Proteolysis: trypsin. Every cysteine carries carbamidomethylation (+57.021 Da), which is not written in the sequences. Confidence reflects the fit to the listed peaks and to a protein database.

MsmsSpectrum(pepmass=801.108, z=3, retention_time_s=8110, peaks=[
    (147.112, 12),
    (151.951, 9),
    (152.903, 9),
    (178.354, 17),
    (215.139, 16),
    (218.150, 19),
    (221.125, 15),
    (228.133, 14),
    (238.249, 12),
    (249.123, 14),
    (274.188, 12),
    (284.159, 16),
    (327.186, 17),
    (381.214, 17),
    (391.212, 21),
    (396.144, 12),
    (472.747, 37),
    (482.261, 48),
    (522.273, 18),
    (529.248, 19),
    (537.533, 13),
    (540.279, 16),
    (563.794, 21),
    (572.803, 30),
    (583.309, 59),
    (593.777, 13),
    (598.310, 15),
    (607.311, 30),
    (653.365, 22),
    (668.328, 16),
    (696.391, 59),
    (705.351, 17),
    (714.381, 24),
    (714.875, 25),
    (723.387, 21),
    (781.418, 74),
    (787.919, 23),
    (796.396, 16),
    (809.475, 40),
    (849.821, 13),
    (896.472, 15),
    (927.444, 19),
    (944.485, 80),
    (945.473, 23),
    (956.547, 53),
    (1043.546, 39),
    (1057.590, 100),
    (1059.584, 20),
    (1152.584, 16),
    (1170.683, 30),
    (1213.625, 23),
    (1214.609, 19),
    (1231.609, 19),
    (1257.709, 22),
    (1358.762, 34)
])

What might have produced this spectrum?
LPQSNLQYVTSITFLLTTYAK
Confidence: 98%

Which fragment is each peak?
* 147.112 = y1
* 215.139 = internal-IT
* 218.150 = y2
* 228.133 = internal-NL
* 249.123 = internal-TF
* 381.214 = y3
* 482.261 = y4
* 522.273 = b5-H2O
* 540.279 = b5
* 583.309 = y5
* 653.365 = b6
* 696.391 = y6
* 781.418 = b7
* 809.475 = y7
* 927.444 = b8-NH3
* 944.485 = b8
* 956.547 = y8
* 1043.546 = b9
* 1057.590 = y9
* 1170.683 = y10
* 1213.625 = b11-H2O
* 1214.609 = b11-NH3
* 1257.709 = y11
* 1358.762 = y12

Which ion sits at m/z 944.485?
Identity of m/z 944.485: b8 - the first 8 residues (LPQSNLQY), charge 1+.